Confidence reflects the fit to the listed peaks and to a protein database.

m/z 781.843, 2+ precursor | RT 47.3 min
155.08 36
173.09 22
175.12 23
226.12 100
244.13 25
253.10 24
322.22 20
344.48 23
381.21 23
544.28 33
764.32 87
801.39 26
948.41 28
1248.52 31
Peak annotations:
* 226.12 = b3-H2O+
* 155.08 = b2-H2O+
* 544.28 = y4+
* 1248.52 = y11+
* 948.41 = y8+
* 801.39 = y7+
* 244.13 = b3+
* 381.21 = y3+
* 173.09 = b2+
Proposed peptides:
#1 ATAADNAM[+15.9949]GAEYFSK [0.99]
Share of listed intensity explained: 65%; Backbone bonds with an ion: 7 of 14; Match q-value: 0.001; Measured neutral mass: 1561.671 Da; Stretches of unproven order: A1-T2, D5-A7, G9-E11, F13-K15

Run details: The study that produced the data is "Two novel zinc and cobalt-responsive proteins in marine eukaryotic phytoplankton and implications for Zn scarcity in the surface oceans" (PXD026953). Sample conditions: organism: Thalassiosira pseudonana; strain: CCMP1335; material: whole cells; treatment: cobalt added (no zinc); time: log phase; medium: EDTA-buffered trace metal seawater medium. The protein sample was treated with trypsin for digestion. These spectra were measured on Q Exactive.